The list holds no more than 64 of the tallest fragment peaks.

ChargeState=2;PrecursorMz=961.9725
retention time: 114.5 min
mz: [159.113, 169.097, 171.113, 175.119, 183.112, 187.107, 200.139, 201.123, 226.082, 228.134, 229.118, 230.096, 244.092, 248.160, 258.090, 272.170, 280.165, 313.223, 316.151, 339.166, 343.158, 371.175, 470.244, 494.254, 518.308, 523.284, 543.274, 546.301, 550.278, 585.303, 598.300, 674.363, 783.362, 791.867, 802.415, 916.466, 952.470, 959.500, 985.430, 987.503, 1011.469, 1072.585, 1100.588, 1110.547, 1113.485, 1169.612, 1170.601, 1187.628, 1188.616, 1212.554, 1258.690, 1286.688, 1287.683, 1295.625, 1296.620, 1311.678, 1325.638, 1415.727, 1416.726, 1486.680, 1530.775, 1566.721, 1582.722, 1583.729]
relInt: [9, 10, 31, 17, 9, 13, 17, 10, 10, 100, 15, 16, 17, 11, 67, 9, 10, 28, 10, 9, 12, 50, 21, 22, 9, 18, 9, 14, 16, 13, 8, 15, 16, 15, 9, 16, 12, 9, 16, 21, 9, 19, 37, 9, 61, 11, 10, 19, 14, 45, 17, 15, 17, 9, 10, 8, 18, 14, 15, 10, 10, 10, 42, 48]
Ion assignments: 248.160 y2, 523.284 y4, 783.362 y6, 985.430 y8, 1113.485 y10, 1212.554 y11, 1325.638 y12, 1582.722 y14, 791.867 y14++, 171.113 b2, 228.134 b3, 598.300 b6, 200.139 a3, 371.175 internal LPC[Carbamidomethyl], 470.244 internal PC[Carbamidomethyl]IV, 1583.729 y14 isotope
Assignment: GLGLPC[Carbamidomethyl]IVGASDMEFQTK, very high, 99%
PTMs: carbamidomethylation on C6
Calculated mass: 1921.9278 Da
Precursor error: +1.4 ppm
Protein match: Pyruvate, phosphate dikinase (ppdK, Q5LTQ4)
Precursor neutral mass: 1921.930 Da

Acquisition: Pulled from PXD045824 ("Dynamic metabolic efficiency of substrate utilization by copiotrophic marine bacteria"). Species listed for the study: Alteromonas macleodii and Ruegeria pomeroyi DSS-3. Sample details: strain: DSS-3; material: cells; medium: glucose + acetate. Digestion enzyme: trypsin. Instrument of acquisition: Orbitrap Fusion.